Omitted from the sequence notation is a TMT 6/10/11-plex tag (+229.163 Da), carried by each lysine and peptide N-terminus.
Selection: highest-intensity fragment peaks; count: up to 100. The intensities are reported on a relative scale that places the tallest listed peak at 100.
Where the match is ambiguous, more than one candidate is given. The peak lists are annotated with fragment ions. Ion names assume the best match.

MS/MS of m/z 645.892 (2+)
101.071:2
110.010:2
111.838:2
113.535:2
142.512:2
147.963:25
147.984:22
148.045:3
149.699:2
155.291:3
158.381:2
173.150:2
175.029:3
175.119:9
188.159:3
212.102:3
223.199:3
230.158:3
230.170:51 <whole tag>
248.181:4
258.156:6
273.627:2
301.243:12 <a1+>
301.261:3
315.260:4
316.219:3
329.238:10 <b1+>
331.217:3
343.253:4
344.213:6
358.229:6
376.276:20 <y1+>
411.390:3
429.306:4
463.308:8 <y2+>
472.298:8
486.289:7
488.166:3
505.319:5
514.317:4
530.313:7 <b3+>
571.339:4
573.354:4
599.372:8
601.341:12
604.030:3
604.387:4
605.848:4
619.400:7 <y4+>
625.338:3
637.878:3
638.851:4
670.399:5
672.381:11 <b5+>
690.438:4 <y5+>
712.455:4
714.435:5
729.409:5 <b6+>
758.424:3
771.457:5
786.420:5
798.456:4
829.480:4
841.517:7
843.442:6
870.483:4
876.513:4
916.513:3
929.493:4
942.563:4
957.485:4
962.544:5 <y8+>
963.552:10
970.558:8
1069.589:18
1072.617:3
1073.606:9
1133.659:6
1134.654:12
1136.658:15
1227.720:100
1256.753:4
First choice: VSNAAGVSK
Est. probability: 0.99
Also possible: none
Monoisotopic mass: 1289.7709 Da | Precursor neutral mass: 1289.769 Da | Stretches of unproven order: S2-N3

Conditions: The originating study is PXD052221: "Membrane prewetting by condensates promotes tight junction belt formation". Sample origin: Canis lupus familiaris. Sample details: strain: MDCK-II. The protease used was trypsin. The mass spectrometer used for acquisition was Orbitrap Fusion Lumos.